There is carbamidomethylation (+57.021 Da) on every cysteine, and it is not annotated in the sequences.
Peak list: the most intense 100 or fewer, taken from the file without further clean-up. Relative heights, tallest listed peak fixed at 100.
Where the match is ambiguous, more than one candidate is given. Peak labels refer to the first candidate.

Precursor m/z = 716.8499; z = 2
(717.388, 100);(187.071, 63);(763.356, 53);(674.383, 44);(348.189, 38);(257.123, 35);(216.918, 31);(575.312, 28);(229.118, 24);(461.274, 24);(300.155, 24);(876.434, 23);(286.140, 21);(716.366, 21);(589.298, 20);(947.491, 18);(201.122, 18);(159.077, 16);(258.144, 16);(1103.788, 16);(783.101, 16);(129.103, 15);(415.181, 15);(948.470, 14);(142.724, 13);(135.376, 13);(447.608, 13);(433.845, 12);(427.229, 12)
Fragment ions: 589.298 is y5 | 763.356 is y7 +SS | 876.434 is y8 +I | 947.491 is y9 +A | 187.071 is b2 +GE | 286.140 is b3 +V | 415.181 is b4 +E | 129.103 is y1-H2O | 159.077 is a2 | 258.144 is a3 | 300.155 is VEA internal
Assignment: GEVEAAISSNEAQK [99%]
Modified residues: none
Chemical formula: C58H97N17O25
Mass error: +0.8 ppm
Explained intensity: 38%
Backbone bonds with an ion: 7 of 13
Protein: Ser/Thr protein phosphatase family protein (KXV57_004312, A0A8H4MUL5)
Protein positions: 321-334
Organism: Aspergillus fumigatus
Precursor neutral mass: 1431.685 Da

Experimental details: The sample analysed here came from Aspergillus fumigatus CEA10. Enzyme: trypsin. MS instrument: Q Exactive HF.